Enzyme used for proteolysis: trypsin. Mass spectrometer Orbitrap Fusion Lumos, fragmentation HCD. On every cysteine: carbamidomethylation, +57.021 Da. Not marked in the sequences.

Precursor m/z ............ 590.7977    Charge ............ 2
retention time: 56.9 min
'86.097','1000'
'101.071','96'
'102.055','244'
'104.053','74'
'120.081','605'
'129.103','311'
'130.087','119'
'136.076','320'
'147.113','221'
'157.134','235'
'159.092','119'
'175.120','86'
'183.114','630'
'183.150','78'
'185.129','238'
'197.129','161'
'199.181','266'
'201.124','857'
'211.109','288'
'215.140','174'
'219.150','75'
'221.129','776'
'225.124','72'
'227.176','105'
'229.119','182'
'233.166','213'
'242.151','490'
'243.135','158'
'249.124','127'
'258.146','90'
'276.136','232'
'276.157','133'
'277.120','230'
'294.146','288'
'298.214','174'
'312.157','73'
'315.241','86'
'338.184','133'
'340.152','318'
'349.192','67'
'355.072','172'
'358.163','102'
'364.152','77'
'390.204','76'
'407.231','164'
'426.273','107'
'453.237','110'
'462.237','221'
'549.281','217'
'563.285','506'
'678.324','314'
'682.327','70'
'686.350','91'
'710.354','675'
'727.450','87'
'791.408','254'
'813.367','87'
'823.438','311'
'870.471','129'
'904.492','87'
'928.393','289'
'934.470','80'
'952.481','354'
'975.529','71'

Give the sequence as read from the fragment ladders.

The neutral mass calculated from the precursor m/z 590.7977 and charge 2+ is 1179.581 Da.

From a start of water plus a proton (19.018), the y ions read from the C-terminal end:
y1 147.113: +128.095 = K
y2 276.157: +129.044 = E
y3 462.237: +186.080 = W
y4 563.285: +101.048 = T
y5 710.354: +147.069 = F
y6 823.438: +113.084 = L/I
y7 952.481: +129.043 = E
The gap from the last y ion to the whole peptide (MH+) is 228.11, which corresponds to tentatively D + L/I, or E + V, or M + P, order unknown

Stepping through the b ions from the N-terminus, beginning from a proton (1.007):
b2 229.119: +228.112 = tentatively D + L/I, or E + V, or M + P, order unknown
b3 358.163: +129.044 = E

Sequence with mass gaps: (228.112 Da)ELFTWEK. L is written for L/I.

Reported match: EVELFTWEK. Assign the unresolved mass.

Gap 228.112 -> EV (228.111)
Calculated mass 1179.581 Da; observed 1179.581 Da.

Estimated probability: 0.99
Annotated peaks:
86.097 immonium L/I
102.055 a1
120.081 immonium F
129.103 y1-H2O
130.087 y1-NH3
147.113 y1
159.092 immonium W
201.124 a2
211.109 b2-H2O
215.140 int(EL-CO)
221.129 int(FT-CO)
225.124 int(EL-H2O)
229.119 b2
243.135 int(EL)
249.124 int(FT)
258.146 y2-H2O
276.157 y2
340.152 b3-H2O
358.163 b3
390.204 int(ELF)
453.237 b4-H2O
462.237 y3
563.285 y4
710.354 y5
823.438 y6
934.470 y7-H2O
952.481 y7